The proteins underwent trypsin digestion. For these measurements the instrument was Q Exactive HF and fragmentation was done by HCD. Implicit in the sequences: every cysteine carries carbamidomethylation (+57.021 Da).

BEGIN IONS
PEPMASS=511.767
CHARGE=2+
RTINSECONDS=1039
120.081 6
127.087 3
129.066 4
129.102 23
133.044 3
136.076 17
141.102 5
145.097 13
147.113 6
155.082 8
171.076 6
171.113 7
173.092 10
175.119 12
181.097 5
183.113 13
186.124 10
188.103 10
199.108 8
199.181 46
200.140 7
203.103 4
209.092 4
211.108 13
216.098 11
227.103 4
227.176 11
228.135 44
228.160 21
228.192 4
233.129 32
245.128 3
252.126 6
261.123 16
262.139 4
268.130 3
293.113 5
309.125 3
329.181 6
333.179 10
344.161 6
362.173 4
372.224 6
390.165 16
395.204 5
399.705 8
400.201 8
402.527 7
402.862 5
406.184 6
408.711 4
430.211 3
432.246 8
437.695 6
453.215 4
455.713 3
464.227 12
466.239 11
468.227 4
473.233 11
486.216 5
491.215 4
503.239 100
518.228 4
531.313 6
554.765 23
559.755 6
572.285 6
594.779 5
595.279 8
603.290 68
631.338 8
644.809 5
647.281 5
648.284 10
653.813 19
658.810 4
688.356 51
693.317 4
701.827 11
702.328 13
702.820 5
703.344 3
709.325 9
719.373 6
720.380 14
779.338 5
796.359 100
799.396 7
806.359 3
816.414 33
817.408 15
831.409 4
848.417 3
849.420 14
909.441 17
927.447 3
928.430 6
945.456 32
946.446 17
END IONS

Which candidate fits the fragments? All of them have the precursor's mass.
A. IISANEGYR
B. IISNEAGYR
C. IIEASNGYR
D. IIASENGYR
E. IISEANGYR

B, which is IISNEAGYR. Number of matched b and y ions: 7 for A, 9 for B, 6 for C, 6 for D and 7 for E.

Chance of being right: 0.99
What each peak is: imm Y 136.08, y1+ 175.12, a2+ 199.18, b2+ 227.18, y7-NH3++ 390.17, y3+ 395.20, y4+ 466.24, y5+ 595.28, y6+ 709.33, y7-NH3+ 779.34, y7+ 796.36, b8+ 848.42, y8+ 909.44
Further peaks fit a co-eluting peptide: ATEGMVVADK (2+), giving y1+ 147.11, b2+ 173.09, y2+ 262.14, y3+ 333.18, y4+ 432.25, y5+ 531.31, y7+ 719.37